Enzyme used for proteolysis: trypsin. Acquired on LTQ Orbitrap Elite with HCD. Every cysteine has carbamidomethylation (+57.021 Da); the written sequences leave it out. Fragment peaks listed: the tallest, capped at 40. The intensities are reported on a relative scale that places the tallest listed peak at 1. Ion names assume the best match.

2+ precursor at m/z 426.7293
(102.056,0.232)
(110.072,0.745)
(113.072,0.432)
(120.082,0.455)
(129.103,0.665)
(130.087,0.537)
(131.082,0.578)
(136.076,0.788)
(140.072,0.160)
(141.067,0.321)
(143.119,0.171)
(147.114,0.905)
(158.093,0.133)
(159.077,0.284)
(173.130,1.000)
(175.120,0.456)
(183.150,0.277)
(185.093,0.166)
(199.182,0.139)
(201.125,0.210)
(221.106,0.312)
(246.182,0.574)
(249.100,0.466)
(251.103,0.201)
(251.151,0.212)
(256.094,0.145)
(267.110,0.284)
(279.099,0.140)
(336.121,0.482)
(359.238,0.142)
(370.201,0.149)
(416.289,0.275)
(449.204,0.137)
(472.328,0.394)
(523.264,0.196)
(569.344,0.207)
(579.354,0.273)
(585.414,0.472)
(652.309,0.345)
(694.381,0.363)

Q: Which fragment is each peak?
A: 147.11: y1 +K; 246.18: y2 +V; 416.29: y4 +GI; 579.35: y5 +Y; 694.38: y6 +D; 159.08: b2 +GT; 129.10: y1-H2O; 130.09: y1-NH3; 141.07: b2-H2O; 256.09: b3-H2O; 131.08: a2; 336.12: internal DYG; 449.20: internal DYGI; 136.08: immonium Y

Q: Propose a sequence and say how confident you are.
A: GTDYGIVK
Chance of being right: 0.99

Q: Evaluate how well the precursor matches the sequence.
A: With a calculated m/z of 426.7267, the error comes to +6.1 ppm.

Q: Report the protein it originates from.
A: Vacuolar membrane protease (CAALFM_C604650WA, Q59RF7), residues 240 to 247.

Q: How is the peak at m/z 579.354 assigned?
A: The ion at m/z 579.354 is y5, corresponding to the last 5 residues (YGIVK), charge 1+.

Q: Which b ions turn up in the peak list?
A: b2.